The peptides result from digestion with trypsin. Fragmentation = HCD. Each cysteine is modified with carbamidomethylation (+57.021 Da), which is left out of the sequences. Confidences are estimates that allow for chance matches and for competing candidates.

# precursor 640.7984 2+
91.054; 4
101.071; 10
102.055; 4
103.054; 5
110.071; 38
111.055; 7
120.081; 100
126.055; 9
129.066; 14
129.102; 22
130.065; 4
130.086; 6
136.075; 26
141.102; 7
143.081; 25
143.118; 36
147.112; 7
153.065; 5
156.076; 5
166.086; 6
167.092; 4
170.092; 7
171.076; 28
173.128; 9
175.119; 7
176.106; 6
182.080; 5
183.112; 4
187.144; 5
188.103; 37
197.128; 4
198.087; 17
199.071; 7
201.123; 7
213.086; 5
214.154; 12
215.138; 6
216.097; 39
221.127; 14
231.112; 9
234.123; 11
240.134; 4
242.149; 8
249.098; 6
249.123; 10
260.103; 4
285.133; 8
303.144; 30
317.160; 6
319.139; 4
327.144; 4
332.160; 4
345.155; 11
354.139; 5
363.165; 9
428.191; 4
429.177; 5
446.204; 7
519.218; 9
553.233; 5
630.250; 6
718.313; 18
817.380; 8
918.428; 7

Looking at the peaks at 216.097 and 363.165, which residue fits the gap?
The difference is 147.068, which corresponds to phenylalanine (F), residue mass 147.068.

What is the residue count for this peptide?
Residues: 11.

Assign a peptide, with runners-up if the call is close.
NTFTVAQSEHF [near certain]

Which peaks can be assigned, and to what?
101.071	Q immonium
102.055	E immonium
110.071	H immonium
120.081	F immonium
166.086	y1
173.128	int. TV-CO
183.112	int. TV-H2O
188.103	a2
198.087	b2-H2O
199.071	b2-NH3
201.123	int. TV
216.097	b2
221.127	int. TF-CO
231.112	int. TF-H2O
249.123	int. TF
285.133	y2-H2O
303.144	y2
345.155	b3-H2O
354.139	int. SEH
363.165	b3
446.204	b4-H2O
519.218	y4
630.250	y5-NH3
718.313	y6
817.380	y7
918.428	y8

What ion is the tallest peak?
The peak at m/z 120.081 belongs to F immonium, i.e. the immonium ion of phenylalanine.

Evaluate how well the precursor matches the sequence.
We calculate m/z 640.7989, so the error is -0.8 ppm.

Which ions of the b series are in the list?
b2 and b3.

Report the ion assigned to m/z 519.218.
m/z 519.218 is identified as y4, representing the last 4 residues (SEHF), charge 1+.